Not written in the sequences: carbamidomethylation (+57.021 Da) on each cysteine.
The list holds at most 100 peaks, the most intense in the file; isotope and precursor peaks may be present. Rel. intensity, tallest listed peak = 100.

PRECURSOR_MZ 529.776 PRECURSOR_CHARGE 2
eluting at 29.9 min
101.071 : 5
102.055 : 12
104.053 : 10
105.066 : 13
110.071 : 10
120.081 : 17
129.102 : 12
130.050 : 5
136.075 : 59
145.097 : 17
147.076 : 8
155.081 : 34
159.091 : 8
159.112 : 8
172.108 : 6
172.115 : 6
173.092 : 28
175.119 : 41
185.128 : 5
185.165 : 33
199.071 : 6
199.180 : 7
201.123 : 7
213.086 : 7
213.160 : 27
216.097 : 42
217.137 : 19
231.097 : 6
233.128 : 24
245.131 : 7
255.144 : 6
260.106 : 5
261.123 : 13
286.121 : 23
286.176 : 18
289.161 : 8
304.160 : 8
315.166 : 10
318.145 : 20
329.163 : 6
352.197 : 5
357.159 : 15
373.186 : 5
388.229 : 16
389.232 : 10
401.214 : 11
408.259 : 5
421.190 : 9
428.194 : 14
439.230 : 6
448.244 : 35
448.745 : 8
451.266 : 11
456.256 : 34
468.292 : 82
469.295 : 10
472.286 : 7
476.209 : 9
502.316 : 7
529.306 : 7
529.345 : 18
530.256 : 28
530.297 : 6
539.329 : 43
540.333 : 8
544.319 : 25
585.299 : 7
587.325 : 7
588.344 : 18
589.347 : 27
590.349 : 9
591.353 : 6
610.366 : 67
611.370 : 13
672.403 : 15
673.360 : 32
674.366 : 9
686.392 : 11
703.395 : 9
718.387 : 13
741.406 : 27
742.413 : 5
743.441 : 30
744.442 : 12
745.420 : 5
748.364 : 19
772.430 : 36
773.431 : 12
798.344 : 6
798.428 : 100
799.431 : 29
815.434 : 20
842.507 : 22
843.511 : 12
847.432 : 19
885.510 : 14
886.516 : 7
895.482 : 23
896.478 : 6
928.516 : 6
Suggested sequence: YPGMAAPPVR
Conf.: 99%
Close rivals: none in contention
PTMs: none
Formula: C48H75N13O12S
Calculated monoisotopic mass: 1057.5379 Da
Share of listed intensity explained: 41%
Backbone bonds with an ion: 7 of 9
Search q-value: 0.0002
Taxon: Mycobacterium tuberculosis
Neutral mass: 1057.537 Da
Stretches of unproven order: P7-V9
Assignments: 104.053 (immonium M), 136.075 (immonium Y), 175.119 (y1), 233.128 (a2), 260.106 (internal-GMA), 261.123 (b2), 286.121 (internal-PGM), 318.145 (b3), 357.159 (internal-PGMA), 428.194 (internal-PGMAA), 448.244 (y9²⁺), 448.745 (y9²⁺ M+1), 451.266 (y4-NH3), 468.292 (y4), 469.295 (y4 M+1), 539.329 (y5), 540.333 (y5 M+1), 610.366 (y6), 611.370 (y6 M+1), 741.406 (y7), 742.413 (y7 M+1), 798.428 (y8), 799.431 (y8 M+1), 895.482 (y9), 896.478 (y9 M+1)
Probable second peptide in the scan: TAIVEGLAQR, 2+, precursor 529.31. Ions: 173.092 (b2), 286.176 (b3), 544.319 (y5), 673.360 (y6), 772.430 (y7), 885.510 (y8)

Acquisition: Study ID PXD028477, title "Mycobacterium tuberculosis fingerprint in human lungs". Organisms in this study: Homo sapiens and Mycobacterium tuberculosis H37Rv. Sample conditions: material: exhaled breath condensate; extract: total protein, trypsin digest. Digest: trypsin. The instrument used was Q Exactive HF-X.